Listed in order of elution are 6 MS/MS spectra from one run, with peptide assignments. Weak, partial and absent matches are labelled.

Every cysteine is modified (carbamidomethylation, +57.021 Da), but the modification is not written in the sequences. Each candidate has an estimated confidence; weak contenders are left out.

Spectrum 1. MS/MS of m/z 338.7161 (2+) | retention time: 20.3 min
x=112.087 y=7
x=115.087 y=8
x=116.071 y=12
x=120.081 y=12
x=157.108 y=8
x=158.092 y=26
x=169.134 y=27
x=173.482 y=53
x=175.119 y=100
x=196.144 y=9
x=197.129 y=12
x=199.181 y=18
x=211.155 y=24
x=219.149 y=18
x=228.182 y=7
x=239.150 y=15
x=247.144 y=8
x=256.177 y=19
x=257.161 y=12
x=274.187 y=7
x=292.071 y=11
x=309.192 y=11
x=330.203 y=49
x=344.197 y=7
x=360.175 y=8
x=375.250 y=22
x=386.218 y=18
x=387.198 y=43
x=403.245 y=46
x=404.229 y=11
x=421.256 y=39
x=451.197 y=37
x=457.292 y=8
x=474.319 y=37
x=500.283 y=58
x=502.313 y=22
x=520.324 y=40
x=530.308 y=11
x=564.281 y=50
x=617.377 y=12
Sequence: none found

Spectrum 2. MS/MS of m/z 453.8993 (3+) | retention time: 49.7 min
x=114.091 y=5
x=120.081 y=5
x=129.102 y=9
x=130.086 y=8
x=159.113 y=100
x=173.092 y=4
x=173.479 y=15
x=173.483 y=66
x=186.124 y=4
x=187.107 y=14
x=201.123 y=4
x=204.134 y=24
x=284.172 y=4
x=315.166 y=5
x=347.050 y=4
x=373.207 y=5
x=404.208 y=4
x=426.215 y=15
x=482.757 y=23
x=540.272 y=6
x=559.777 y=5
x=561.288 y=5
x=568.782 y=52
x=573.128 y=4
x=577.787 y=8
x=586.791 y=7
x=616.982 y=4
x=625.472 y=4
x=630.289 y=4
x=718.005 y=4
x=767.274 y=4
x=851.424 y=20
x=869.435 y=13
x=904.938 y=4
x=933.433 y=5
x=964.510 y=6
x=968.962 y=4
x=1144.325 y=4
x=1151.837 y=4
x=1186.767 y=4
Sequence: unknown

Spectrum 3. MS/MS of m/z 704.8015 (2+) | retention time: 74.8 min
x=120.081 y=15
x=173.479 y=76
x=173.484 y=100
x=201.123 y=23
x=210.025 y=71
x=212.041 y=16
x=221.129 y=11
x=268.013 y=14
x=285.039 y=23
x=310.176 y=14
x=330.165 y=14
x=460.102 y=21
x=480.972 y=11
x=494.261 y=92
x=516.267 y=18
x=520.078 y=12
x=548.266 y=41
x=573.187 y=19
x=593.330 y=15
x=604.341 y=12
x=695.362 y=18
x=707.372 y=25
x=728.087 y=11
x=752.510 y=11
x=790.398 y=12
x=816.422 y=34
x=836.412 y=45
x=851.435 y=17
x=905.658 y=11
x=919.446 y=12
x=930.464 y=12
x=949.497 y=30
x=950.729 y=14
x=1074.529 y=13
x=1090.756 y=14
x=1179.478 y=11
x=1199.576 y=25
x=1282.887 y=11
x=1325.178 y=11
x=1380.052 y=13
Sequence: unknown

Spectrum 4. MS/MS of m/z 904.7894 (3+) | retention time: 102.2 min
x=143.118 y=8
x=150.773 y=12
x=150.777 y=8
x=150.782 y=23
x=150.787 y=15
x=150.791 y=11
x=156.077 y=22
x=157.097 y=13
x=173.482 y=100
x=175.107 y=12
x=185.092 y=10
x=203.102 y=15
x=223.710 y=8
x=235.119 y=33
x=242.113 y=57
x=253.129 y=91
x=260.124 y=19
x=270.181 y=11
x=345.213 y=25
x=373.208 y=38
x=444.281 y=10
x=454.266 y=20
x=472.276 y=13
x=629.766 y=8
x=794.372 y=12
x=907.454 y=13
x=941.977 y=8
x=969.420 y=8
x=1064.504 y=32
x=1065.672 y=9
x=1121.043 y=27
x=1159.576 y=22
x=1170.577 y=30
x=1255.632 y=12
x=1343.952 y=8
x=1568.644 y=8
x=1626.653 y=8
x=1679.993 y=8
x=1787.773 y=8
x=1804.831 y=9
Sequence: no reliable match

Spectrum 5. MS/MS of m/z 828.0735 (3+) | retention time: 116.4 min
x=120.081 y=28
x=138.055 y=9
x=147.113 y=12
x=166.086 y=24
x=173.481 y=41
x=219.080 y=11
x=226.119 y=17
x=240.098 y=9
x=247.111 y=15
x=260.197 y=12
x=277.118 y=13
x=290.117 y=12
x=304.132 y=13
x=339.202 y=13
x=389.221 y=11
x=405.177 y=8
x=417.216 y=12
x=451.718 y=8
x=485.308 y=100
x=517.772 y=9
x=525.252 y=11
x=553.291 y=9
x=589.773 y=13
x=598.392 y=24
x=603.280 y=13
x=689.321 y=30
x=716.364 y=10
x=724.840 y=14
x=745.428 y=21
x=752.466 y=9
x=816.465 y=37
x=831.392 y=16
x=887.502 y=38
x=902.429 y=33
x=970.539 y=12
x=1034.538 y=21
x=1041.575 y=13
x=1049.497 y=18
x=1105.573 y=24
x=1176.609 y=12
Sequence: GGM[Oxidation]LSSQGVSPAFAAAASAM[Oxidation]AKAAAAR [60%]
Matched peaks: [(1034.538, "y11+"), (517.772, "y11++"), (1105.573, "y12+"), (553.291, "y12++"), (1176.609, "y13+"), (970.539, "y11-CH4SO+"), (1041.575, "y12-CH4SO+"), (120.081, "imm(F)")]

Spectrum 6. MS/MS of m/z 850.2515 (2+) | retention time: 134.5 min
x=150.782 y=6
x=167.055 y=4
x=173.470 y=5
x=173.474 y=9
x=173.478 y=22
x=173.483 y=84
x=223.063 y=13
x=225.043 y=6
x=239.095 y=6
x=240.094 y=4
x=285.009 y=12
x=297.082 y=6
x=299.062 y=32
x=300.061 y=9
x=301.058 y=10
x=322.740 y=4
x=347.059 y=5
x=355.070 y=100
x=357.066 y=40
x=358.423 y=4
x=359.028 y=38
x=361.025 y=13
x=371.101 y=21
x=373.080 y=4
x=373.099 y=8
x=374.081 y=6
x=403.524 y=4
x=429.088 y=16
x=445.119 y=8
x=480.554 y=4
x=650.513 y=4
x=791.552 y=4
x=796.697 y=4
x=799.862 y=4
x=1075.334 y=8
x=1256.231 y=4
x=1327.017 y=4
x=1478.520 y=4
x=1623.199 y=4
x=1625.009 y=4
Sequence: none found

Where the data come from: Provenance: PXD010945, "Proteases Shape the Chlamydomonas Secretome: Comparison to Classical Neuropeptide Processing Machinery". The sample comes from Chlamydomonas reinhardtii. Sample details: material: soluble secretome of mating gametes; extract: SDS-PAGE gel slice, tryptic digest. Protease for the digest: trypsin. Acquisition details: instrument Orbitrap Fusion, fragmentation HCD.